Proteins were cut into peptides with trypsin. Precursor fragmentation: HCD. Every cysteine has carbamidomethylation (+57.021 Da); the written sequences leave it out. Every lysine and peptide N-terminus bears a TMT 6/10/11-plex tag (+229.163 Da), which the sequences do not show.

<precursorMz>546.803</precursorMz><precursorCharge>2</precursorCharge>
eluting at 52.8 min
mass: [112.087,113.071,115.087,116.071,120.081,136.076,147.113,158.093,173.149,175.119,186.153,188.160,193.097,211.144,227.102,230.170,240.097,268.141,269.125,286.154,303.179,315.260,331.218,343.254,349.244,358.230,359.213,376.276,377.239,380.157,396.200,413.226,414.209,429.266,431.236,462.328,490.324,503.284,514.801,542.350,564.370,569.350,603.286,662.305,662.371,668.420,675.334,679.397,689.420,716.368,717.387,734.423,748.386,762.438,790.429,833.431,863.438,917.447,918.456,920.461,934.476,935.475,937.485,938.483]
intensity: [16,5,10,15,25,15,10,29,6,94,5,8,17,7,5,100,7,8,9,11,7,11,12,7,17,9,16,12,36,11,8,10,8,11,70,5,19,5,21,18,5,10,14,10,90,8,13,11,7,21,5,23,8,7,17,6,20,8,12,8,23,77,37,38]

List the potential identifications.
1) FLGDQQR	0.98

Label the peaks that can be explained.
175.119,y(1) +R
303.179,y(2) +Q
431.236,y(3) +Q
603.286,y(5) +GD
716.368,y(6) +L
377.239,b(1) +F
490.324,b(2) +L
662.371,b(4) +GD
790.429,b(5) +Q
158.093,y(1)-NH3
286.154,y(2)-NH3
413.226,y(3)-H2O
414.209,y(3)-NH3
349.244,a(1)
462.328,a(2)
762.438,a(5)
112.087,imm(R-NH3)
120.081,imm(F)
230.170,tag ion

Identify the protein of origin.
Lysine-specific demethylase 3A (KDM3A, Q9Y4C1), residues 133 to 139.

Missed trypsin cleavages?
No missed sites.